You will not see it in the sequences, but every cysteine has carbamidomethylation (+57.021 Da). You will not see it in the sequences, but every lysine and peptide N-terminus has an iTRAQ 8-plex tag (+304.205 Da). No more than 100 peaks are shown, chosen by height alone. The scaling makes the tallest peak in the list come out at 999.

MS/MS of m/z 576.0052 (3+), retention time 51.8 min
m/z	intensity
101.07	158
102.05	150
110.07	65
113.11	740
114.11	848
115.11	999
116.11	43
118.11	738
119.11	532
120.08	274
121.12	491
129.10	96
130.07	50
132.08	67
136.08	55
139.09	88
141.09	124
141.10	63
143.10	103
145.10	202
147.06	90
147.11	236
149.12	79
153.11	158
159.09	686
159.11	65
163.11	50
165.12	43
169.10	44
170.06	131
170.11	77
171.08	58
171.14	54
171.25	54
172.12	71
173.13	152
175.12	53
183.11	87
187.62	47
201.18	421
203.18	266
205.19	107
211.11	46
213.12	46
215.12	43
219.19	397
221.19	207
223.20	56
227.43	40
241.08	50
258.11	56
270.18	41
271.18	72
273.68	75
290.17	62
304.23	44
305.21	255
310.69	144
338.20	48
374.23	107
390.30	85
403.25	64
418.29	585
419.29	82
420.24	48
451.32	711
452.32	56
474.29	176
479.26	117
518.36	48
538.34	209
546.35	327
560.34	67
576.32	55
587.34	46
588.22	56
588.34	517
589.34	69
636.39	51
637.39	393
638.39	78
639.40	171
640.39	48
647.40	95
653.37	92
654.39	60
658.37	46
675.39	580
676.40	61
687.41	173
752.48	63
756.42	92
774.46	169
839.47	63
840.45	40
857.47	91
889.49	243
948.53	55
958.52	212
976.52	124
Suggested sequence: LQEVDSLWK (99%)
Molecular formula: C65[13C]14H128N18[15N]2O22
Monoisotopic mass: 1724.9922 Da
Error: +0.9 ppm
Cleavages seen: 8 of 8
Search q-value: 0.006
Assigned peaks:
ion	m/z
y1	451.32
y2	637.39
b1	418.29
b2	546.35
b3	675.39
b4	774.46
b5	889.49
b6	976.52
y2-NH3^2+	310.69
b3-NH3	658.37
a1	390.30
a2	518.36
a3	647.40
a6	948.53
imm Q	101.07
imm E	102.05
imm W	159.09
intact tag	305.21
reporter	113.11
reporter	114.11
reporter	115.11
reporter	116.11
reporter	118.11
reporter	119.11
reporter	121.12
b1 13C	419.29
y1 13C	452.32
b3 13C	676.40

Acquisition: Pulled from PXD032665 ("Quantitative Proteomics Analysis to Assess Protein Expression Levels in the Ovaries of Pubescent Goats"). Source species: Capra hircus. Experimental condition: strain: Anhui white goat; material: ovary; itraq mix: prepubertal and pubertal ovaries. The enzyme used for digestion was trypsin. Spectrometer: Q Exactive HF.